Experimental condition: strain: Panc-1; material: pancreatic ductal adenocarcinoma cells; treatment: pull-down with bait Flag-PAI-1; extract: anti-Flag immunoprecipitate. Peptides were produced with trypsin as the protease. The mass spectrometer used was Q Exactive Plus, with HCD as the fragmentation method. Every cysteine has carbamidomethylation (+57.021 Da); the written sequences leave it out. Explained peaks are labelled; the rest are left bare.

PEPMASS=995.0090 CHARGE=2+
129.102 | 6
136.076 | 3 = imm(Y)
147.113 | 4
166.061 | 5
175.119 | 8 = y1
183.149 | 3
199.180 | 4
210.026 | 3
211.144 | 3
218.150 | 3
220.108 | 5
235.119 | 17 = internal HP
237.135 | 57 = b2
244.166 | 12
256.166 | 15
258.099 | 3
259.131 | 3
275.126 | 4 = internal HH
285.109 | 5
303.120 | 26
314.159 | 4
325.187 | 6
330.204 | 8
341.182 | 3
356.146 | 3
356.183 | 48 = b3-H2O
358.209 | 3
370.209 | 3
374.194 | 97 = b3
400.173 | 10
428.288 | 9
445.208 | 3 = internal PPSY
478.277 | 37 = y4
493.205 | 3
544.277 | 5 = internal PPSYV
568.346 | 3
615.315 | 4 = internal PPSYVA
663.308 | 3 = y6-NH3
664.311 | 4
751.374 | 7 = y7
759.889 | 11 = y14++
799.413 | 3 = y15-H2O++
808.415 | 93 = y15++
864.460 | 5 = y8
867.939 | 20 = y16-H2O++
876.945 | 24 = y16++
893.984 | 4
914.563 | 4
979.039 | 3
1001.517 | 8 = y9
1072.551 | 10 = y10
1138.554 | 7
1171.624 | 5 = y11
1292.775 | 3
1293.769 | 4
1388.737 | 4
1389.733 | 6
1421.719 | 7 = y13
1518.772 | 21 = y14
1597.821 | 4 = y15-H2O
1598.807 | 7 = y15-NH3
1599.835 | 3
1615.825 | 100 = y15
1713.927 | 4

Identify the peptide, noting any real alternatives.
VHHPPSYVAHLASDFGVR
Estimated confidence: very high
Could also be: n/a

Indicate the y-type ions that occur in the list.
y1, y4, y7, y8, y9, y10, y11, y13, y14, y15 and y16.